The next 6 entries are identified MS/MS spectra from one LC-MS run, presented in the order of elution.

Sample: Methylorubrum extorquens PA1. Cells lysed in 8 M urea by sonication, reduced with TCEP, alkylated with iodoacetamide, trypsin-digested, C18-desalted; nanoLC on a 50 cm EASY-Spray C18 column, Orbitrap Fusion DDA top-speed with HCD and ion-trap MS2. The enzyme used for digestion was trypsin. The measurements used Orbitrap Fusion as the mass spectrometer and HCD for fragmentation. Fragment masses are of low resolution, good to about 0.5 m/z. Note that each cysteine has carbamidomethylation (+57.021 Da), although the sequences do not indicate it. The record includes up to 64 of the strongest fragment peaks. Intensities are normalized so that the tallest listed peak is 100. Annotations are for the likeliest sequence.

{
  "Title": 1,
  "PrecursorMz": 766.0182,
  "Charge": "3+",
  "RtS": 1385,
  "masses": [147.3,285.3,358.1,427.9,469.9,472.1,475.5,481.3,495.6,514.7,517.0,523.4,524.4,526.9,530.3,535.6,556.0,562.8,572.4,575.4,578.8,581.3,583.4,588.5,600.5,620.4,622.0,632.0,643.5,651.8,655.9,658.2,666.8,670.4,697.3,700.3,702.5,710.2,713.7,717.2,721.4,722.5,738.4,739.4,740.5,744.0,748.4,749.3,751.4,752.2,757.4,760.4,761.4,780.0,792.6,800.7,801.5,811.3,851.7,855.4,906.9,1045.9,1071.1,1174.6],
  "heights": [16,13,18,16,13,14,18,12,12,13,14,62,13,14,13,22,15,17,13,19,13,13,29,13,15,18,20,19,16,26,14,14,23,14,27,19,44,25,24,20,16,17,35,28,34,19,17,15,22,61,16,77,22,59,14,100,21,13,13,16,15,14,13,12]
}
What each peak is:
mz,ion
562.8,y10^2
655.9,y12^2 or b12-H2O^2
697.3,b6
721.4,y13^2 or y7-NH3
722.5,b13^2
738.4,y7
760.4,p-H2O^3
780.0,b14^2
800.7,y15^2
855.4,b8
Best candidate: TVRQPDGTMGERDDGYTAGNR
Certainty: 0.90
Next best: none found
Intensity explained: 27%
Bond coverage: 5 of 20

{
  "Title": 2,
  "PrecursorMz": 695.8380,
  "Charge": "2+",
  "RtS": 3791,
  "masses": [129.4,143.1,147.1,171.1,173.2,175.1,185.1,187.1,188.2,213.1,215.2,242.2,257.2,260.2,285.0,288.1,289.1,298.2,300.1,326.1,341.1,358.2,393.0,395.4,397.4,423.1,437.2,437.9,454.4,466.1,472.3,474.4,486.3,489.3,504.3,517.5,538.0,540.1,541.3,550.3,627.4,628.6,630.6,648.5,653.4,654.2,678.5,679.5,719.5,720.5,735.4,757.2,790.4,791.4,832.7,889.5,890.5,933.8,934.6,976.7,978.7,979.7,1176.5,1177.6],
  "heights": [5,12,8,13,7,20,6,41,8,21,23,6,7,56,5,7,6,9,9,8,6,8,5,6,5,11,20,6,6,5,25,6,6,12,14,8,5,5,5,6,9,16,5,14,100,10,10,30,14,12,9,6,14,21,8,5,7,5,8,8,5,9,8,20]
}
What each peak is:
mz,ion
175.1,y1
187.1,a2
215.2,b2
288.1,y2-H2O
397.4,b4-H2O
474.4,a5
540.1,y4
627.4,y5
790.4,y6
889.5,y7
976.7,y8
1176.5,y10
Best candidate: TIAESVYSAYMR
Certainty: 0.99
Next best: none found
Intensity explained: 19%
Bond coverage: 7 of 11

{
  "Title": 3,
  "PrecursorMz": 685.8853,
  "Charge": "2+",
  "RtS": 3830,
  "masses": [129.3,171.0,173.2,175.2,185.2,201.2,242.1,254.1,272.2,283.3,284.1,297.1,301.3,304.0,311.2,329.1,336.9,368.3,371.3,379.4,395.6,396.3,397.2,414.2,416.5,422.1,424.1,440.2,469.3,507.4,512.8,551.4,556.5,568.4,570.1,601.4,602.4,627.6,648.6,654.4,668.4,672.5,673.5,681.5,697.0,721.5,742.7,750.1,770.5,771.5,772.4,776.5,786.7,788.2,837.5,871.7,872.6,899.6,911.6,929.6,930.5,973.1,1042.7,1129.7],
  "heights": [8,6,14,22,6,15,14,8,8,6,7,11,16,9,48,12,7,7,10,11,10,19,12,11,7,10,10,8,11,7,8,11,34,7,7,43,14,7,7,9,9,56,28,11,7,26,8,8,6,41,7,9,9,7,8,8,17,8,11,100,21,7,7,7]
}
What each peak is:
mz,ion
175.2,y1
242.1,b3
301.3,a4
311.2,b4-H2O
512.8,y10-H2O^2
556.5,y11-H2O^2
601.4,y5
602.4,y5 iso1
654.4,y6-H2O
672.5,y6
673.5,y6 iso1
681.5,b8-H2O
770.5,b9
771.5,y7
772.4,y7 iso1
872.6,y8
911.6,y9-H2O
929.6,y9
930.5,y9 iso1
1042.7,y10
1129.7,y11
Best candidate: AGLSIGTVAPSLER
Certainty: 0.99
Next best: none found
Intensity explained: 56%
Bond coverage: 8 of 13

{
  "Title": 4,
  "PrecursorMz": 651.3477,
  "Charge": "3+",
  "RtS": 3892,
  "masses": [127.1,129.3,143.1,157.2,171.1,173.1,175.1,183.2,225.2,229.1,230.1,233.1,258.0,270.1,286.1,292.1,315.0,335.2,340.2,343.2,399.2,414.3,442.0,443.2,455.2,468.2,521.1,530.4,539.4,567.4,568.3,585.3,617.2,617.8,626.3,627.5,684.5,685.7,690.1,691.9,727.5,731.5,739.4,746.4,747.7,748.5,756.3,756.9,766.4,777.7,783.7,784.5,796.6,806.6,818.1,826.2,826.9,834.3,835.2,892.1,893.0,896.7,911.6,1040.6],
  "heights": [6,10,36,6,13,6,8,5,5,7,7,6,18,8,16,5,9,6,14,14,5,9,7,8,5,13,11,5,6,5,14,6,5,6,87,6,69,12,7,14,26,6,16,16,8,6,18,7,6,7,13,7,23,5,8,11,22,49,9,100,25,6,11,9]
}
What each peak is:
mz,ion
157.2,y1-H2O
173.1,b2
175.1,y1
286.1,b3
343.2,b4
414.3,y3-NH3 or a5
521.1,y9^2
530.4,y4
568.3,y10-H2O^2
585.3,b11^2
626.3,y11^2
684.5,y6
685.7,y6 iso1
756.3,y13^2
783.7,y7
784.5,y7 iso1
796.6,y14-H2O^2
834.3,y15^2
911.6,y8
1040.6,y9
Best candidate: GDLGVEMPLEQVPGVQKR
Certainty: 0.99
Next best: none found
Intensity explained: 43%
Bond coverage: 11 of 17
Protein's organism: Methylorubrum extorquens

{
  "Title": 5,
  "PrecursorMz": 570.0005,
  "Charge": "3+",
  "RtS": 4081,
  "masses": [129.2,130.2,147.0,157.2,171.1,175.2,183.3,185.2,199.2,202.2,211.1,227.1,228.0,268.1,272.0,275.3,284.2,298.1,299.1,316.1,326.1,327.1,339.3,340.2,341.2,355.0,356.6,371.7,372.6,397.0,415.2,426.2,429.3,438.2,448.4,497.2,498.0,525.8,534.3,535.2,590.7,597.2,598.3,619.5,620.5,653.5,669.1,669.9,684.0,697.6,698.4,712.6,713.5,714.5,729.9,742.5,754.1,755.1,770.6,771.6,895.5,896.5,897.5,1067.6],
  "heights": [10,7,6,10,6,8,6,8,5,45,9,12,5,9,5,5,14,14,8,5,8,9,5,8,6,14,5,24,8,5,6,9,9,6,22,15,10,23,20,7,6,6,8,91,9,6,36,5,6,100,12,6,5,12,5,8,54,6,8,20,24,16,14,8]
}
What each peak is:
mz,ion
157.2,y1-H2O
175.2,y1
202.2,b2
298.1,b3-NH3
371.7,y6^2
426.2,b9^2
429.3,y7^2
534.3,y9^2
619.5,y11^2
669.1,y12^2
697.6,y13^2
742.5,y6
754.1,y14^2
1067.6,y9
Best candidate: SNLGVGLPIDIAVQRR
Certainty: 0.99
Next best: none found
Intensity explained: 49%
Bond coverage: 8 of 15

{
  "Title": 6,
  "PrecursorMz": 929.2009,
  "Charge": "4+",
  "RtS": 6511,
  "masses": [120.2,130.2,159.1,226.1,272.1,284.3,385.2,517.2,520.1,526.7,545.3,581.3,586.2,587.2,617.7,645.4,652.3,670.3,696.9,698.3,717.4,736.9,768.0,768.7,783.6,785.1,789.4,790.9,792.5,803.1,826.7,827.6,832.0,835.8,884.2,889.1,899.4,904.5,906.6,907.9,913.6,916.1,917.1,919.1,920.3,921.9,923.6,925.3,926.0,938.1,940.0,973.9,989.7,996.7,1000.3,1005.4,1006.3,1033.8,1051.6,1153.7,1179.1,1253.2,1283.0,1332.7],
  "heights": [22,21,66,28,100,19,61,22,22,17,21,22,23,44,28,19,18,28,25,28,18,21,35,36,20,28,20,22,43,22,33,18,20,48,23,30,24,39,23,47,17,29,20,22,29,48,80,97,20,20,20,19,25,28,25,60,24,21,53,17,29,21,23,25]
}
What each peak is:
mz,ion
120.2,F immonium
159.1,W immonium
272.1,y2
385.2,y3
698.3,b12^2
789.4,y6
832.0,b23^3
904.5,y7
973.9,y17^2
1005.4,b18^2 or b9-H2O
1051.6,y8
1283.0,b24^2
Best candidate: IVRDEHGSEFPQGAEDQLWGAIGAVFDSWMIPR
Certainty: 0.90
Next best: none found
Intensity explained: 26%
Bond coverage: 9 of 32